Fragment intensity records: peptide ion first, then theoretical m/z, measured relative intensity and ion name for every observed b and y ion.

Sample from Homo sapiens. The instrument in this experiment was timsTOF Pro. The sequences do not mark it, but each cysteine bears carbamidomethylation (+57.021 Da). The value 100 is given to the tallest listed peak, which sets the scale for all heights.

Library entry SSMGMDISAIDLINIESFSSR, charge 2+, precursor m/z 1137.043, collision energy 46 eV
262.151	100	y2
349.183	37	y3
496.251	79	y4
583.283	38	y5
609.201	40	b6
712.326	48	y6
722.285	64	b7
809.317	27	b8
880.354	30	b9
939.453	73	y8
1052.537	43	y9
1165.621	53	y10
1221.549	38	b12
1280.648	39	y11
1393.732	33	y12
1464.769	15	y13

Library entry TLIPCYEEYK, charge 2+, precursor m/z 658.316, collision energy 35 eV
439.219	76	y3
568.261	80	y4
731.325	51	y5
891.355	8	y6
988.408	100	y7
1101.492	63	y8
1169.518	60	b9

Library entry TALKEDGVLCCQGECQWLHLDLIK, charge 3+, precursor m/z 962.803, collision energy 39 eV
260.197	73	y2
488.308	84	y4
519.311	6	y8²⁺
601.392	50	y5
658.341	64	b6
663.355	66	y10²⁺
688.321	94	b12²⁺
715.362	71	b7
716.832	54	b13²⁺
738.451	48	y6
814.430	33	b8
851.535	35	y7
900.432	79	y14²⁺
925.398	85	b16²⁺
927.515	50	b9
980.447	34	y15²⁺
1036.989	47	y16²⁺
1037.614	46	y8
1115.034	43	y18²⁺
1143.509	100	b19²⁺
1165.673	43	y9
1172.548	73	y19²⁺
1200.051	73	b20²⁺
1237.069	69	y20²⁺
1247.576	53	b11
1301.117	38	y21²⁺
1511.767	41	y12

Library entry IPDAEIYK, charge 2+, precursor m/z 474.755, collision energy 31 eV
310.176	100	y2
326.171	56	b3
397.208	39	b4
526.251	32	b5
738.367	58	y6
835.420	91	y7

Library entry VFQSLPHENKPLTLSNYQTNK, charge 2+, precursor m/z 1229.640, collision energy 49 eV
375.203	100	b3
672.372	25	b6
854.400	33	y7
1278.669	22	y11
1406.764	20	y12